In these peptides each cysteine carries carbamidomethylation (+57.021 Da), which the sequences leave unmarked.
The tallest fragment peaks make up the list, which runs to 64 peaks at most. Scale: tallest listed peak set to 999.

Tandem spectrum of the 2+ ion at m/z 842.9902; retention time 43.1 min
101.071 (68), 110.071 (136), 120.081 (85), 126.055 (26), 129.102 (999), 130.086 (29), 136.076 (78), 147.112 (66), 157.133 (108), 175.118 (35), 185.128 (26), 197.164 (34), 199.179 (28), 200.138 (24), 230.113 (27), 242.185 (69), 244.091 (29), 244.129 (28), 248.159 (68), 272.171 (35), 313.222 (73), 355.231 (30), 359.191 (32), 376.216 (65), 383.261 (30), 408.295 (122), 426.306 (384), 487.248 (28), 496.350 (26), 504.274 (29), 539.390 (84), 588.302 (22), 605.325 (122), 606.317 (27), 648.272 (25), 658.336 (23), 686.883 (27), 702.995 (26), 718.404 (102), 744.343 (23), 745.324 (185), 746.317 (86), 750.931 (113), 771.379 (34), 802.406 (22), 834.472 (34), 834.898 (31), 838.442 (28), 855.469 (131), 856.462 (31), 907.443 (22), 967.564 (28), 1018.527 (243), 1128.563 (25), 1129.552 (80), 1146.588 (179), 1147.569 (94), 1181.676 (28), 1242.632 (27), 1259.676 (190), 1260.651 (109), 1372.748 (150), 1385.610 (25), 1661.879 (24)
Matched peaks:
101.071	imm(Q)
110.071	imm(H)
129.102	y_1-H2O
130.086	y_1-NH3
136.076	imm(Y)
147.112	y_1
157.133	a_2
185.128	b_2
230.113	TQ internal
242.185	LK internal
248.159	y_2
313.222	b_3
355.231	LIQ internal
359.191	y_3-NH3
376.216	y_3
408.295	b_4-H2O
426.306	b_4
487.248	y_4-NH3
504.274	y_4
539.390	b_5
588.302	y_5-NH3
605.325	y_5
686.883	y_11++
718.404	y_6
750.931	y_12++
834.472	prec-NH3++
838.442	y_7-NH3
855.469	y_7
967.564	b_8
1018.527	y_8
1128.563	y_9-H2O
1129.552	y_9-NH3
1146.588	y_9
1242.632	y_10-NH3
1259.676	y_10
1372.748	y_11
First choice: ALKLIQYHLTQQTK
Confidence in the match: 0.99
Calculated mass: 1683.9672 Da
Matched intensity: 77%
From protein: A-kinase anchor protein 4 (AKAP4, Q5JQC9)
Position in protein: 548-561
Precursor neutral mass: 1683.966 Da

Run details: This sample is of Homo sapiens origin. Conditions of this sample: material: ejaculated spermatozoa. The fragmentation method was HCD.